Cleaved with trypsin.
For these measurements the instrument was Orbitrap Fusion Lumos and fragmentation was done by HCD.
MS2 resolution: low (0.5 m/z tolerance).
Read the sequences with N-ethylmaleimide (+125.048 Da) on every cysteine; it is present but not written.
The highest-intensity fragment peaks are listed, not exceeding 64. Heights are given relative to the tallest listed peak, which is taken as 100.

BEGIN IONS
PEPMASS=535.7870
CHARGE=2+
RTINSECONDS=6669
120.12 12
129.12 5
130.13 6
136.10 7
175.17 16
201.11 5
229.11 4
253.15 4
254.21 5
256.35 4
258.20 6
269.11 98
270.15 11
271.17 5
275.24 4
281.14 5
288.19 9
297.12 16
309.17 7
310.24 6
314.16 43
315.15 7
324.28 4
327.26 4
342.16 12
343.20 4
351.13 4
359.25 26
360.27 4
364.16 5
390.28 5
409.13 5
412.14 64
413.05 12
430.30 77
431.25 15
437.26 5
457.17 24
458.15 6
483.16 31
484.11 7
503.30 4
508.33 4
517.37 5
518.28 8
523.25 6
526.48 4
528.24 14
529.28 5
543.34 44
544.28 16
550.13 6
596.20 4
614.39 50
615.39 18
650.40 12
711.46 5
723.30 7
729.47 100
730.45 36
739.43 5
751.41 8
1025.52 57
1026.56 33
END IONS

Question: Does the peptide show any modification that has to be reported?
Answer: No modification to report.

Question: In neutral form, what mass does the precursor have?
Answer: The expression (m/z − 1.00728) × 2 evaluates to 1069.559 Da.

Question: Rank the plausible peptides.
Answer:
- CLDALAALR	almost certain

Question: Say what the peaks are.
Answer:
729.47  y7
430.30  y4
614.39  y6
543.34  y5
314.16  a2
730.45  y7 M+1
359.25  y3
457.17  b3
615.39  y6 M+1
175.17  y1
544.28  y5 M+1
431.25  y4 M+1
528.24  b4
342.16  b2
288.19  y2
458.15  b3 M+1
529.28  b4 M+1
711.46  y7-H2O
201.11  a1
324.28  b2-H2O
360.27  y3 M+1

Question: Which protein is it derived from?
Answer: Zinc finger RNA-binding protein (ZFR, Q96KR1, Homo sapiens), residues 899 to 907; the same sequence is also encoded elsewhere (other genes: 1).

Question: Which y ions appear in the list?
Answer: y1, y2, y3, y4, y5, y6 and y7.

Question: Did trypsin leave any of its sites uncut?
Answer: No site was missed.

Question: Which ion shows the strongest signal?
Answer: Assignment for m/z 729.47: y7, i.e. the last 7 residues (DALAALR), charge 1+.